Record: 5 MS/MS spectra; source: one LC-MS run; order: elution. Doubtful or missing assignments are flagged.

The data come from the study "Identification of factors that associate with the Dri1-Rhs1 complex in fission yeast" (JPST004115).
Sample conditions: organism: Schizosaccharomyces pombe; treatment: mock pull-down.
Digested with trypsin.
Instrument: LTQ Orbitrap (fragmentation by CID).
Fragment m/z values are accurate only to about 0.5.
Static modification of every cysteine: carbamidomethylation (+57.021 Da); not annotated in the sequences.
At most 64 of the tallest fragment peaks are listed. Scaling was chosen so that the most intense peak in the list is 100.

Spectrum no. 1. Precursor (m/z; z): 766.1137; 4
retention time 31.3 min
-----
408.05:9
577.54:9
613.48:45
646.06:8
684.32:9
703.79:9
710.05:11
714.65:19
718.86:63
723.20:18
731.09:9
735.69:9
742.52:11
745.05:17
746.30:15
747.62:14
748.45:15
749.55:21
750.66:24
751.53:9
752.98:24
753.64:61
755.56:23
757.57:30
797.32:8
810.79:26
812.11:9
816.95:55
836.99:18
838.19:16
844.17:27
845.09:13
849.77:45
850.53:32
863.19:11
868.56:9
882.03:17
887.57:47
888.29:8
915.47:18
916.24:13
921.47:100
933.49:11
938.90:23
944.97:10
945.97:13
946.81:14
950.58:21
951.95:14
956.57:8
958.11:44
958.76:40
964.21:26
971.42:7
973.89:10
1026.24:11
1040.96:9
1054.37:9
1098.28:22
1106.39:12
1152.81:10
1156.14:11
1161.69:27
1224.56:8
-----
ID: GVGERGGKPGCRPPGGGGSGGAGSGFGSSQSWR selected as M+1, doubtful, 20%; GVGERGGKPGCRPPGGGGSGGAGSGFGSSQ[Deamidated]SWR, doubtful, 5%
Neutral mass: 3060.426 Da (M+1 peak)
Fragment matches (top candidate):
y6 750.66
y15++ 714.65
y26++ 1224.56
y26+++ 816.95
b7 613.48
b25++ 1054.37
b27++ +FG 1156.14
b13-H2O++ 646.06
y6 isotope 751.53

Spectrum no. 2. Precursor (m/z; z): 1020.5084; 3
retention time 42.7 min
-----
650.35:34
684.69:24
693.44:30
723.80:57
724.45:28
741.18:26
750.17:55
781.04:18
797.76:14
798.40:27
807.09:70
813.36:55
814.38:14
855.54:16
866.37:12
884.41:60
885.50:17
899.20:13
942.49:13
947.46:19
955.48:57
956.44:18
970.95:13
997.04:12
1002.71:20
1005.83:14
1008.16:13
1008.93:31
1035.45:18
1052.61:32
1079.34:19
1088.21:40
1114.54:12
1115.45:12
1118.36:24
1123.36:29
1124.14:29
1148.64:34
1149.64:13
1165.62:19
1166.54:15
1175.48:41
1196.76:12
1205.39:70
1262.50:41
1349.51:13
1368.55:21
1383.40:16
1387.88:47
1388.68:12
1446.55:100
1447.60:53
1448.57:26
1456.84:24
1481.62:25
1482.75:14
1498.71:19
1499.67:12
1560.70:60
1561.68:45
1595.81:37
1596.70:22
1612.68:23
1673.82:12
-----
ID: ERAMDPLSELQDDLTLDDTSQALNQLK, leaning, 75%
Neutral mass: 3058.503 Da
Fragment matches:
y9 1002.71
y13 1446.55
y13++ 723.80
y25++ 1387.88
b7 813.36
b12++ 693.44
b12-NH3 1368.55
b14-H2O++ 798.40
b20-H2O++ or a10 1114.54
y13 isotope 1447.60

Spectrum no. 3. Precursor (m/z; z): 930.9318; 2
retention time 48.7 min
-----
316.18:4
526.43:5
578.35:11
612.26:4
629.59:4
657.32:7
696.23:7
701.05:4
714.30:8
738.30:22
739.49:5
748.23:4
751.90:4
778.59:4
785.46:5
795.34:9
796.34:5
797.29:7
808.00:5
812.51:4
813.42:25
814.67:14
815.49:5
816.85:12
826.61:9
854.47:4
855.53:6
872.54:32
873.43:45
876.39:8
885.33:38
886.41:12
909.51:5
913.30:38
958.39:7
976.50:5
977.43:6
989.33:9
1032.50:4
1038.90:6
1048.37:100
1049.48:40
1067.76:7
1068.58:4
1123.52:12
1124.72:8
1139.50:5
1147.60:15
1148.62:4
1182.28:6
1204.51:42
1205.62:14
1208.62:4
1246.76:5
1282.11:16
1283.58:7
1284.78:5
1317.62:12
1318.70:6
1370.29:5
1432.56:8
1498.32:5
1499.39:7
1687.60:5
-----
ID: not identified
Neutral mass: 1859.849 Da

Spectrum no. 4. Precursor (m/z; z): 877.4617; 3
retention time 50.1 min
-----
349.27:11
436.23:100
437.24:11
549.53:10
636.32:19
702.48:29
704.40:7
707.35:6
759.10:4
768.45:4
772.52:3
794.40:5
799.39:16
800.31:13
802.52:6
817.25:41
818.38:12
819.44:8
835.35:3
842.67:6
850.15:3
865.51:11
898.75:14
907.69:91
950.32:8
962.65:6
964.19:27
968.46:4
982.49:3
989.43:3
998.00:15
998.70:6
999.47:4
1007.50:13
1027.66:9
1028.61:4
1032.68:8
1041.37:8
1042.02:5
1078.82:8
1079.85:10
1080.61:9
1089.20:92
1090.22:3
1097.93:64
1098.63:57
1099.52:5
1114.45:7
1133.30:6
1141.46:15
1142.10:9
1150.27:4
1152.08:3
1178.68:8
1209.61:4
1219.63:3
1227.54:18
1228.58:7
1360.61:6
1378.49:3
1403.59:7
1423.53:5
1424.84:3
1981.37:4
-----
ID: not identified
Neutral mass: 2629.363 Da

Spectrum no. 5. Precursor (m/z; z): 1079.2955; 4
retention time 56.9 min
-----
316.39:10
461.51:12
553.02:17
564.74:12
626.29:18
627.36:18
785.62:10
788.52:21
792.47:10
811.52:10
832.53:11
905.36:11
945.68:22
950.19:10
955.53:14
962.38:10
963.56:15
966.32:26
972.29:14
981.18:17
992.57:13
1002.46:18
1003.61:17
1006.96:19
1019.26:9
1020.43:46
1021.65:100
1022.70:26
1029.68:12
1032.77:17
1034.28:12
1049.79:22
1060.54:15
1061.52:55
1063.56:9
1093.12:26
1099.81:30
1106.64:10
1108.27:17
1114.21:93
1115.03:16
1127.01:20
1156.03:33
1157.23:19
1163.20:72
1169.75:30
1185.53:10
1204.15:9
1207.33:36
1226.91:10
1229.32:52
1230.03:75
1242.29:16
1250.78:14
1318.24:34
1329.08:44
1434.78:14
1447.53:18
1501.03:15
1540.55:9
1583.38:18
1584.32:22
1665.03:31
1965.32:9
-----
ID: NQNHLESTTHISDSVMHLPSRHIPHSSTGISTRVTNPPK selected as M+1, doubtful, 35%; NQNHLESTTHISDSVMHLPSRHIPHSSTGISTRVTN[Deamidated]PPK, doubtful, 10%; NQN[Deamidated]HLESTTHISDSVMHLPSRHIPHSSTGISTRVTNPPK, doubtful, 5%; N[Deamidated]QNHLESTTHISDSVMHLPSRHIPHSSTGISTRVTNPPK, doubtful, 5%
Neutral mass: 4313.153 Da (M+1 peak)
Fragment matches (top candidate):
y7 811.52
y11 1169.75
b15++ 832.53
b17++ +MH 966.32
b23++ 1318.24
y19-H2O++ 1034.28